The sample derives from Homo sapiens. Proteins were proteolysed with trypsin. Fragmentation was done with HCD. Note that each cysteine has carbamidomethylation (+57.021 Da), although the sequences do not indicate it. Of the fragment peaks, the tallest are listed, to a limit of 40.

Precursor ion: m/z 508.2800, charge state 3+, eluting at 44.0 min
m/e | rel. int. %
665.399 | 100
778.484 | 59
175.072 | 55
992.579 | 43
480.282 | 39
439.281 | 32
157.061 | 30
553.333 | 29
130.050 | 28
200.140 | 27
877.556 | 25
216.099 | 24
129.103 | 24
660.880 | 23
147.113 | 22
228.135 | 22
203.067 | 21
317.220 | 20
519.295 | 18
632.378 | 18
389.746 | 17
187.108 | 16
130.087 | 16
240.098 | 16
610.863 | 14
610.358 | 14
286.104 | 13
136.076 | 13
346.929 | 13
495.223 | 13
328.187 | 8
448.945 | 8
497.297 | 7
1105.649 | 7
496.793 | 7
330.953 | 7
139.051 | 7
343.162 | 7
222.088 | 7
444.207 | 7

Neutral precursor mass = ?
It comes to 1521.818 Da, via (m/z − 1.00728) × 3.

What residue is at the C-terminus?
It is lysine (K).

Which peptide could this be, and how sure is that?
DSTNLDVLGKYGIK
Certainty: strong, 90%

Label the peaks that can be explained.
147.113: y_1 | 317.220: y_3 | 480.282: y_4 | 665.399: y_6 | 778.484: y_7 | 389.746: y_7²⁺ | 877.556: y_8 | 439.281: y_8²⁺ | 992.579: y_9 | 496.793: y_9²⁺ | 553.333: y_10²⁺ | 610.358: y_11²⁺ | 660.880: y_12²⁺ | 203.067: b_2 | 129.103: y_1-H2O | 130.087: y_1-NH3 | 286.104: b_3-H2O | 175.072: a_2 | 200.140: internal NL-CO | 216.099: internal TN | 228.135: internal NL | 328.187: internal LDV | 343.162: internal NLD | 444.207: internal TNLD | 136.076: imm Y | 497.297: y_9²⁺ 13C | 610.863: y_11²⁺ 13C